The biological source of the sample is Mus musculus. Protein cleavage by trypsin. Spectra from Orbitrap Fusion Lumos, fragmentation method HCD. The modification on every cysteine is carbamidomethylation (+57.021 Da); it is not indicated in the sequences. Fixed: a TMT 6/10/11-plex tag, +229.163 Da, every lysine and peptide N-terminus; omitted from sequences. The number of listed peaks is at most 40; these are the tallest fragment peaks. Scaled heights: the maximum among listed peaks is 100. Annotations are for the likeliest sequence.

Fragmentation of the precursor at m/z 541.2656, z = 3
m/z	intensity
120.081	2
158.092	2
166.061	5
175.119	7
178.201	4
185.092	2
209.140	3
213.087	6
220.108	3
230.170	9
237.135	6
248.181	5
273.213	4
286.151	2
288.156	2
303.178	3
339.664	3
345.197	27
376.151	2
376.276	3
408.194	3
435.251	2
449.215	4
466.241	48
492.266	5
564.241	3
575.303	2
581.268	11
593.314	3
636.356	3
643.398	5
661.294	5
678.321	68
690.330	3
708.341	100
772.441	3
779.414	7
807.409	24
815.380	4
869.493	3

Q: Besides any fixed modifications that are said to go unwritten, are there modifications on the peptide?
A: Yes; deamidation on N1.

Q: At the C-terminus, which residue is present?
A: Residue: arginine (R).

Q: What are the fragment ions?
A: 175.12 y1 +R, 303.18 y3 +GA, 466.24 y4 +Y, 581.27 y5 +D, 678.32 y6 +P, 339.66 y6(2+), 815.38 y7 +H, 408.19 y7(2+), 345.20 b1 +N(+0.98), 492.27 b2 +F, 593.31 b3 +T, 708.34 b4 +D, 807.41 b5 +V, 158.09 y1-17, 286.15 y3-17, 449.22 y4-17, 564.24 y5-17, 661.29 y6-17, 575.30 b3-18, 690.33 b4-18, 779.41 a5, 185.09 int. PD-28, 209.14 int. VH-28, 213.09 int. PD, 237.14 int. VH, 376.15 int. PDY, 120.08 imm(F), 230.17 whole tag

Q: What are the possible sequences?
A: N(+0.98)FTDVHPDYGAR
Confidence: firm, 99%

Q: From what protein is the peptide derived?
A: Catalase (Cat, P24270), residues 481 to 492.

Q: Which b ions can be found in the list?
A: b1, b2, b3, b4 and b5.

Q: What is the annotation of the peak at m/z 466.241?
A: m/z 466.241 is labelled y4, which refers to the last 4 residues (YGAR), charge 1+.

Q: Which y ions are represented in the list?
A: y1, y3, y4, y5, y6 and y7.